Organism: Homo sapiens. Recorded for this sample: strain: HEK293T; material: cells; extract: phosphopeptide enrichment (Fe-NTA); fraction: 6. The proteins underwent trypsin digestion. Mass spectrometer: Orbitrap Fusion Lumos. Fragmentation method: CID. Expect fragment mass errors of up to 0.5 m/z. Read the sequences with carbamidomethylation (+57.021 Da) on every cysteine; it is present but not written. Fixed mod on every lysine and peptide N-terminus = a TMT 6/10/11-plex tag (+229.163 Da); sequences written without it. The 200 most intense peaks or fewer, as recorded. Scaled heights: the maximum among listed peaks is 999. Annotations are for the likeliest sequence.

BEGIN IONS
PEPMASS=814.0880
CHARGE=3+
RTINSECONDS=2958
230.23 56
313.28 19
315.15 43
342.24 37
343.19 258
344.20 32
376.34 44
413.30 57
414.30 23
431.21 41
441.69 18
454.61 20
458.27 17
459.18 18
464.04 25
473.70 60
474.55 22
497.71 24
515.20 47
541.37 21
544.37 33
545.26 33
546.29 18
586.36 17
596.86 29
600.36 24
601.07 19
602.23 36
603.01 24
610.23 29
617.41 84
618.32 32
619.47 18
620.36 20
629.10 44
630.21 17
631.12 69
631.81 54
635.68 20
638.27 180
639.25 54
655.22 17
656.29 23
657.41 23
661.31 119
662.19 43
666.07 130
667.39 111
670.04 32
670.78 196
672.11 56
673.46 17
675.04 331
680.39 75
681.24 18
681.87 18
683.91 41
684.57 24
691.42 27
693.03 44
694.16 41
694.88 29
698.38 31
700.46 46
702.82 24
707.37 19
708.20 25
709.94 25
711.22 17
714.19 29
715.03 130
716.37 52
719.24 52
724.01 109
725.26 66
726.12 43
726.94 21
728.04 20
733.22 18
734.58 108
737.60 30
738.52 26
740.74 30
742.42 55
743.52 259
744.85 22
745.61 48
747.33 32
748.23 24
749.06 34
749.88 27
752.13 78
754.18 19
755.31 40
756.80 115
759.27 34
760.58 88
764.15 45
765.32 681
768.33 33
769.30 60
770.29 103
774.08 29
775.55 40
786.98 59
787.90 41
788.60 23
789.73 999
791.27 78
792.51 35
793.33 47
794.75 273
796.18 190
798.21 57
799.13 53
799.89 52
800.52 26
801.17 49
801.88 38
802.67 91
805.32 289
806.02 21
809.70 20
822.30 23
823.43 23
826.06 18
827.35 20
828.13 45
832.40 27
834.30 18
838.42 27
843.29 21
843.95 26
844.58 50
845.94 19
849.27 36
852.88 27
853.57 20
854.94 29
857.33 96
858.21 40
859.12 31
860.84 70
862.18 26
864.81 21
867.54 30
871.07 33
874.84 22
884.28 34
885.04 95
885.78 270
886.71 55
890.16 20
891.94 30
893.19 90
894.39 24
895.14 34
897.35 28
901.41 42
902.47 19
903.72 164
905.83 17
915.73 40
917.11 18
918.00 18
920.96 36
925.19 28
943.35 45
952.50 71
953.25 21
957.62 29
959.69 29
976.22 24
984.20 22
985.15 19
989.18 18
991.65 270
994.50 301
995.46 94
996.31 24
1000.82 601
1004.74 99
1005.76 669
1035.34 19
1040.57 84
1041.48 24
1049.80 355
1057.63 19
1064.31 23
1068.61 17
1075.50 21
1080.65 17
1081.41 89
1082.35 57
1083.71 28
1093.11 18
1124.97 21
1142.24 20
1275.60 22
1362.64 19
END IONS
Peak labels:
- 796.18: y8
- 897.35: y9 +T
- 994.50: y10 +P
- 1081.41: y11 +S
- 1275.60: y13 +GH
- 743.52: y15++ +PL
- 1000.82: y20++
- 1049.80: y21++ +P
- 343.19: b1 +L
- 724.01: b12++
- 1040.57: y21-H2O++
- 770.29: b6-H2O
- 857.33: b7-H3PO4
- 675.04: b12-H3PO4++
- 715.03: b12-H2O++
- 893.19: b16-H2O++
- 638.27: y6 or y13++
- 903.72: y18++ or y19-H3PO4++
- 858.21: b7-H3PO4 M+1
- 995.46: y10 M+1
- 1082.35: y11 M+1
Potential peptides: {"LPPPPGS(+79.97)PLGHSPTASPPPTAR": 0.95}
PTMs: phosphorylation on S7 | Elemental formula: C104[13C]4H172N28[15N]O33P | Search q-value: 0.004 | Protein match: Protein Wiz (WIZ, O95785) | Precursor neutral mass: 2439.242 Da | Order not fixed by the main ion series: P3-S7, P8-L9, G10-H11, A15-R22